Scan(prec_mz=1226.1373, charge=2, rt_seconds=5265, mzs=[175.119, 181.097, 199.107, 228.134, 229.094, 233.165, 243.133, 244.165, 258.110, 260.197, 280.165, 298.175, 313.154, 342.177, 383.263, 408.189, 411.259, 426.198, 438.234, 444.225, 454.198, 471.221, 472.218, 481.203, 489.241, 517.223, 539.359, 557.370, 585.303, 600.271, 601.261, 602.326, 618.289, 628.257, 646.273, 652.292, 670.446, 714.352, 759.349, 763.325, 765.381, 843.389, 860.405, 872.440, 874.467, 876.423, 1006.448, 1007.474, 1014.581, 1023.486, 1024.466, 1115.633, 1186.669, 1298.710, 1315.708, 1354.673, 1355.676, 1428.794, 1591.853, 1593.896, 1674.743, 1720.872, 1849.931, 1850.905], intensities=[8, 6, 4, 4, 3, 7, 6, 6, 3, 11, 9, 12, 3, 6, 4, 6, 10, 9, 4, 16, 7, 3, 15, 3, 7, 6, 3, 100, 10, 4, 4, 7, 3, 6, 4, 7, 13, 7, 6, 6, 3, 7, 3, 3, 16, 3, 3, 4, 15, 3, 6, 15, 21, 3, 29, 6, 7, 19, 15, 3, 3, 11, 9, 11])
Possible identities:
1. LFGGNLEEYIEATSQEIPTVIK 99%
Molecular formula: C111H175N25O37 | Intensity explained: 68% | Bond coverage: 12 of 21 | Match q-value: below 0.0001 | Species: Dreissena polymorpha | Observed mass: 2450.260 Da | Stretches of unproven order: L1-N5, S14-E16, P18-V20, I21-K22
Ions assigned: PT-H2O internal at 181.097, PT internal at 199.107, NL internal at 228.134, GGN internal at 229.094, a2+ at 233.165, LE internal at 243.133, QE internal at 258.110, y2+ at 260.197, PTV-H2O internal at 280.165, PTV internal at 298.175, GGNL internal at 342.177, IPTV internal at 411.259, b5-NH3+ at 472.218, b5+ at 489.241, y5-H2O+ at 539.359, y5+ at 557.370, b6-NH3+ at 585.303, b6+ at 602.326, y6+ at 670.446, b7-NH3+ at 714.352, b8-NH3+ at 843.389, b8+ at 860.405, b9-NH3+ at 1006.448, y9+ at 1014.581, b9+ at 1023.486, y10+ at 1115.633, y11+ at 1186.669, y12+ at 1315.708, y13+ at 1428.794, y14+ at 1591.853, y15+ at 1720.872, y16+ at 1849.931

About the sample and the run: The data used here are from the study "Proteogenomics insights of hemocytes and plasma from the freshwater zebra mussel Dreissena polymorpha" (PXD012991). This one is from Dreissena polymorpha. Protease: trypsin. The peptides were measured on Q Exactive.